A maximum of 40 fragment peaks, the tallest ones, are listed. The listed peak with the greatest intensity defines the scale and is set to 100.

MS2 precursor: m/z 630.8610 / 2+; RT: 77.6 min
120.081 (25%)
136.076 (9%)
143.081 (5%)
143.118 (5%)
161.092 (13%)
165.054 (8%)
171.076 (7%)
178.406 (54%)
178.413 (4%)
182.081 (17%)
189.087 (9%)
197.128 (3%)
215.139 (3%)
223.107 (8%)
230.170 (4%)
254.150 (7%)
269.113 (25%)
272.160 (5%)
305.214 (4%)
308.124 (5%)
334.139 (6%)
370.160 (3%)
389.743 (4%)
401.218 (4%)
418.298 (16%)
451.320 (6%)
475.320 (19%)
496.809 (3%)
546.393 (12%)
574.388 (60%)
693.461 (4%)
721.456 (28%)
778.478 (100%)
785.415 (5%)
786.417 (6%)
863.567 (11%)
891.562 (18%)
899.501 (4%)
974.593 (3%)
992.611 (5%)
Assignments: {"y1 +Y": 182.08, "y2 +S": 269.11, "y3 +T": 370.16, "b1 +[+304.2071]-L": 418.30, "b2 +G": 475.32, "b3 +V": 574.39, "b4 +F": 721.46, "b5 +G": 778.48, "b6 +I": 891.56, "b7 +T": 992.61, "b7-H2O": 974.59, "a3": 546.39, "a4": 693.46, "a6": 863.57, "TS-CO internal": 161.09, "TS-H2O internal": 171.08, "TS internal": 189.09, "IT-H2O internal": 197.13, "IT internal": 215.14, "GIT-H2O internal": 254.15, "GIT internal": 272.16, "immonium F": 120.08, "immonium Y": 136.08, "whole tag": 305.21}
Best match: [+304.2071]-LGVFGITSY, probability 0.99
Modified residues: a TMTpro tag on the N-terminus | Elemental formula: C54[13C]7H94N10[15N]2O16 | Cleavages seen: 8 of 8 | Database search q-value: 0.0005 | Protein: Dipeptidyl peptidase 9 (DPP9, Q86TI2) | Residues: 134-142 | Species: Homo sapiens | Neutral mass: 1259.707 Da | Cleavage: one end was not made by the enzyme | Residues the ladder does not order: none

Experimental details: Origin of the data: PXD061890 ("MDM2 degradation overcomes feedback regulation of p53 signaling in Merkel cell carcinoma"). Source organism: Homo sapiens. The digest was prepared with trypsin. These are HCD spectra acquired on Orbitrap Fusion Lumos.